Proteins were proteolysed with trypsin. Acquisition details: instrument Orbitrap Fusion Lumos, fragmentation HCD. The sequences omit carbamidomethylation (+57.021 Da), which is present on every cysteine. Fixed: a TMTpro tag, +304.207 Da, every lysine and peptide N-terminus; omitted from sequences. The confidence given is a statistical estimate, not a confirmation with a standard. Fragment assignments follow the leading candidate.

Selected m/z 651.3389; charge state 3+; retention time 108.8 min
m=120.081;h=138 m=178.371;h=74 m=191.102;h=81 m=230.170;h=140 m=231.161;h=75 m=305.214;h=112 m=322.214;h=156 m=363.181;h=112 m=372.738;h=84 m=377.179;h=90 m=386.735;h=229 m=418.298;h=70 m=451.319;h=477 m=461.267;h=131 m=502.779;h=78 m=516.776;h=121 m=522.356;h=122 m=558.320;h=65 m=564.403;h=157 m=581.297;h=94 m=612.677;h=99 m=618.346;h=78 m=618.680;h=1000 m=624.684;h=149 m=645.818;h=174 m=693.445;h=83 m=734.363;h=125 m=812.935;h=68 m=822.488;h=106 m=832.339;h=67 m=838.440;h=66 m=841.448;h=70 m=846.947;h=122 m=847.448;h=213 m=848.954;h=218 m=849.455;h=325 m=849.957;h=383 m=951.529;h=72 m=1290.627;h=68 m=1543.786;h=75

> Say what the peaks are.
451.32 is y1; 564.40 is y2; 693.45 is y3; 822.49 is y4; 951.53 is y5; 231.16 is b1 2+; 322.21 is b3-H3PO4 2+; 386.74 is b4-H3PO4 2+; 516.78 is b6-H3PO4 2+; 581.30 is b7-H3PO4 2+; 1290.63 is b8-H3PO4; 645.82 is b8-H3PO4 2+; 618.68 is parent-H3PO4 3+; 305.21 is whole tag

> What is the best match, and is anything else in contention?
RIS[Phospho]EMEEELK
Assignment confidence: 99%

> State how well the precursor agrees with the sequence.
theoretical_mz=651.3400; error=-1.7 ppm.

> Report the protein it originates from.
Protein phosphatase 1 regulatory subunit 12A (Ppp1r12a, Q9DBR7), residues 992 to 1001.

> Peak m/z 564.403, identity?
m/z 564.403: y2, the last 2 residues (LK), charge 1+.